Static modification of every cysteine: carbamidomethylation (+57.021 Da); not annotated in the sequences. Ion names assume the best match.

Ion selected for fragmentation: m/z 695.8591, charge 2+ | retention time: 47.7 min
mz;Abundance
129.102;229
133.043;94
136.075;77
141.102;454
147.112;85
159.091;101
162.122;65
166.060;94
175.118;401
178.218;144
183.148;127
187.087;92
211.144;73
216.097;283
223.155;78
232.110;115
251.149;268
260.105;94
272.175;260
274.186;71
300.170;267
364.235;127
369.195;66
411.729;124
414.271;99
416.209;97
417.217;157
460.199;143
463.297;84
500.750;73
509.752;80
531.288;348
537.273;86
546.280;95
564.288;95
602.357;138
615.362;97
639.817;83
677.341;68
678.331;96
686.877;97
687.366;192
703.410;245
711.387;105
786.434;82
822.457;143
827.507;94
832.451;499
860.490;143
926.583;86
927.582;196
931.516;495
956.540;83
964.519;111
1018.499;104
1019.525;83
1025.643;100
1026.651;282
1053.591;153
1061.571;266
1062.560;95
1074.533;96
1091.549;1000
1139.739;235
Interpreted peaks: 175.118 [y1 +R], 602.357 [y5], 703.410 [y6 +T], 832.451 [y7 +E], 931.516 [y8 +V], 1091.549 [y9 +C], 546.280 [y9^2+], 300.170 [b2 +LW], 460.199 [b3 +C], 1074.533 [y9-NH3], 537.273 [y9-H2O^2+], 272.175 [a2], 133.043 [Imm-C(cam)], 159.091 [Imm-W]
Match: LWCVETGEIKR
How sure: 0.99
Elemental formula: C61H99N17O18S
Theoretical neutral mass: 1389.7075 Da
Precursor error: -2.7 ppm
Intensity explained: 37%
Cleavages seen: 6 of 10
Protein: Target of rapamycin complex subunit LST8 (MLST8, Q9BVC4)
Location: 296-306
Organism: Homo sapiens

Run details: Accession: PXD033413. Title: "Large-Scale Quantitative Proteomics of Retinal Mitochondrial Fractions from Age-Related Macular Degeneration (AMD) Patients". Sample source (organism): Homo sapiens. The sample: material: retinal pigment epithelium, organelle-enriched fraction; clinical group: early AMD (Minnesota Grading System stage 2). Protease used: trypsin. For these measurements the instrument was Orbitrap Fusion Lumos.